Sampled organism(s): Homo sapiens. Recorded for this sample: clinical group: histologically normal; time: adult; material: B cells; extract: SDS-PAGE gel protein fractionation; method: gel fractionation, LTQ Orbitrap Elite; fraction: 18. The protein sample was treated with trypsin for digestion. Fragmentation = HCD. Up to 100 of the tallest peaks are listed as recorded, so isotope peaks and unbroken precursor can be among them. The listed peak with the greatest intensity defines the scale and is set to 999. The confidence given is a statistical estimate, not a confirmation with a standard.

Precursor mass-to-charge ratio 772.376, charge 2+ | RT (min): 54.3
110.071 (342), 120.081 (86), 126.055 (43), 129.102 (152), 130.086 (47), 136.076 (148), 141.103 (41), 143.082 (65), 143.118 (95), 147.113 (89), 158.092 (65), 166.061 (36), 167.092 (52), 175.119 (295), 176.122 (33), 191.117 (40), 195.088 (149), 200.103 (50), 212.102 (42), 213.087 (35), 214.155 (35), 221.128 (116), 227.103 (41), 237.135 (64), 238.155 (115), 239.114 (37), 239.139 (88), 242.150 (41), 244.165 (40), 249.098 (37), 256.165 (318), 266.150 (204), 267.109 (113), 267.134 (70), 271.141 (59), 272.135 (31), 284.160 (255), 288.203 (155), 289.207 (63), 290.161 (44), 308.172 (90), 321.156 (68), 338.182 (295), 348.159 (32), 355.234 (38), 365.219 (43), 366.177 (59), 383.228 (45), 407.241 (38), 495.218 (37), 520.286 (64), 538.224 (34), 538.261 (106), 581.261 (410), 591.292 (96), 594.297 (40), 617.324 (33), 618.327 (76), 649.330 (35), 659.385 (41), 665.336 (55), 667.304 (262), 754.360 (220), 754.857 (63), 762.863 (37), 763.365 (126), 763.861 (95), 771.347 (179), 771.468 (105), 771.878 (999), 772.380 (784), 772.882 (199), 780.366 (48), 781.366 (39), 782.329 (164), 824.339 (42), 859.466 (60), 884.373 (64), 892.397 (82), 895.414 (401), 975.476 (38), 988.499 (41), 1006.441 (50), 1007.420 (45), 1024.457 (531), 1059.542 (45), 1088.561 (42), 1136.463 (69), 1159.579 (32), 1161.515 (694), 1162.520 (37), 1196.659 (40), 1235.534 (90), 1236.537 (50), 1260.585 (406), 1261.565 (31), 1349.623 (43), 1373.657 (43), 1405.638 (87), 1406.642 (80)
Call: (ac)-QLVHELDEAEYR (high, 99%)
Modified residues: acetylation on the N-terminus | Chemical formula: C67H102N18O24 | Monoisotopic mass: 1542.7314 Da | Share of listed intensity explained: 50% | Bond coverage: 10 of 11 | Species: Homo sapiens | Order not shown by the fragments: A9-E10
Identified fragments:
ion	m/z
y9	1161.515
y8	1024.457
y9 2+	581.261
y10	1260.585
y7	895.414
immonium H	110.071
a2	256.165
y1	175.119
y2	338.182
y5	667.304
b2	284.160
b2-H2O	266.150
y6	782.329
immonium Y	136.076
parent-H2O 2+	763.365
internal HE	267.109
y4	538.261
parent-H2O 2+ 13C	763.861
b2-NH3	267.134
y2-NH3	321.156
a1	143.082
y1-NH3	158.092
b4	520.286
internal VH	237.135
internal VHE	366.177
y8-H2O	1006.441
b3	383.228
b3-H2O	365.219
y11	1373.657
a3	355.234
internal HE-CO	239.114
y9 13C	1162.520
internal HELD	495.218
internal HE-H2O	249.098
b5	649.330
y1 13C	176.122